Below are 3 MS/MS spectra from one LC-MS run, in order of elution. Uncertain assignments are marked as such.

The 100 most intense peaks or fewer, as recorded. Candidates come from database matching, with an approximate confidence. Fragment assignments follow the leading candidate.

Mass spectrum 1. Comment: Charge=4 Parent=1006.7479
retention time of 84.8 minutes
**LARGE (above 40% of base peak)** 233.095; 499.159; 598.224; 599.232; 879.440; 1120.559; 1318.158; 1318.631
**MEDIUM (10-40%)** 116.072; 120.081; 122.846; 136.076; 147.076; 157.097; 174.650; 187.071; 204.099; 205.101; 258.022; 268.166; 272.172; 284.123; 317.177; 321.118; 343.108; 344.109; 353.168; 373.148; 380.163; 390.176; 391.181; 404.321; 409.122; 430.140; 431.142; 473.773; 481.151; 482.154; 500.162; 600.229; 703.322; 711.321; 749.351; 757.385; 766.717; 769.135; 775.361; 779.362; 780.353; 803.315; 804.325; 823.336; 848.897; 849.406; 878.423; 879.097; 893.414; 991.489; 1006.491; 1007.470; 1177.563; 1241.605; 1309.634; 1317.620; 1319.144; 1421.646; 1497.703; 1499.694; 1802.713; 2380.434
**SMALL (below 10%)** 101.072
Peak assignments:
m/z 272.17: y2
m/z 757.39: y6
m/z 1497.70: y13
m/z 749.35: y13++
m/z 849.41: y15++
m/z 1318.16: y25++
m/z 879.10: y25+++
m/z 233.10: b2
m/z 380.16: b3
m/z 1309.63: y25-NH3++
m/z 205.10: a2
m/z 1006.49: prec++++
m/z 268.17: int(LPG)
m/z 284.12: int(PGE)
m/z 101.07: immonium Q
m/z 120.08: immonium F
Suggested sequence: TMFVNDNPALATLPGEGAAQN[Deamidated]LVTVGPC[Carbamidomethyl]AINQPHNHPR isolated at M+1 [20%]; or TMFVNDN[Deamidated]PALATLPGEGAAQNLVTVGPC[Carbamidomethyl]AINQPHNHPR isolated at M+1 [15%]; or TMFVN[Deamidated]DNPALATLPGEGAAQNLVTVGPC[Carbamidomethyl]AINQPHNHPR isolated at M+1 [15%]; or TMFVNDNPALATLPGEGAAQNLVTVGPC[Carbamidomethyl]AINQPHNHPR isolated at M+2 [5%]; or none of these [45%]
The 1 Da shift has two readings: isotope or deamidation.

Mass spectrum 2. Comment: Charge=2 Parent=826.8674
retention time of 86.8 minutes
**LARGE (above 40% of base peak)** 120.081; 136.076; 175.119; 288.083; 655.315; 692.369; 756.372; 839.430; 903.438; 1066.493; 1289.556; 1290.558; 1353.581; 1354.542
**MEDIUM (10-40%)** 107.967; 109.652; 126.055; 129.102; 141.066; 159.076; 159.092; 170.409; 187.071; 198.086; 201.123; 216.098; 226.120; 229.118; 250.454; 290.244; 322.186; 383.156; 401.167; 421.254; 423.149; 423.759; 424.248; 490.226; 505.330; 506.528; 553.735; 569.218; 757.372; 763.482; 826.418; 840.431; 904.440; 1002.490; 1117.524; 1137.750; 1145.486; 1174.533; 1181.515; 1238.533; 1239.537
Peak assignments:
m/z 175.12: y1
m/z 322.19: y2
m/z 421.25: y3
m/z 655.32: y5
m/z 756.37: y6
m/z 903.44: y7
m/z 1066.49: y8
m/z 1181.52: y9
m/z 1238.53: y10
m/z 1353.58: y11
m/z 187.07: b2
m/z 692.37: y6-CH4SO
m/z 1117.52: y9-CH4SO
m/z 569.22: b6-H2O
m/z 159.08: a2
m/z 201.12: int(DL-CO)
m/z 229.12: int(DL)
m/z 288.08: int(N[Deamidated]GD)
m/z 401.17: int(DLN[Deamidated]G)
m/z 120.08: immonium F
m/z 136.08: immonium Y
m/z 757.37: y6 isotope
m/z 904.44: y7 isotope
m/z 1239.54: y10 isotope
Suggested sequence: ADLN[Deamidated]GDYFTSM[Oxidation]VFR [90%]

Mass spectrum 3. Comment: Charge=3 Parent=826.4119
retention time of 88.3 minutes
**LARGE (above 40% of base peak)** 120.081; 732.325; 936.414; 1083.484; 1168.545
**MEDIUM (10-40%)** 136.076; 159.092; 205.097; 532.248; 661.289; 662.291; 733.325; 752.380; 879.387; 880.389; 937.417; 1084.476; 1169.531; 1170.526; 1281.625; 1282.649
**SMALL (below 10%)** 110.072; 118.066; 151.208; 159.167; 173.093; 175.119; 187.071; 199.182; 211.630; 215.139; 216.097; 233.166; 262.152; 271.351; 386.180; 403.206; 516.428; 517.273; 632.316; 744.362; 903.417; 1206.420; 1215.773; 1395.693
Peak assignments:
m/z 175.12: y1
m/z 403.21: y4
m/z 532.25: y5
m/z 661.29: y6
m/z 732.33: y7
m/z 879.39: y8
m/z 936.41: y9
m/z 1083.48: y10
m/z 173.09: b2
m/z 752.38: b7
m/z 1168.55: b11
m/z 1281.63: b12
m/z 386.18: y4-NH3
m/z 632.32: b12-H2O++
m/z 187.07: int(EG)
m/z 205.10: int(FG)
m/z 215.14: int(IT)
m/z 110.07: immonium H
m/z 120.08: immonium F
m/z 662.29: y6 isotope
m/z 733.33: y7 isotope
m/z 880.39: y8 isotope
m/z 937.42: y9 isotope
Suggested sequence: ATEISHITEGELLFGFAEENGGR [90%]

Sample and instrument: The study's record names Physcomitrium patens and Arabidopsis thaliana. Peptides were produced with trypsin as the protease. Acquisition was done on Q Exactive.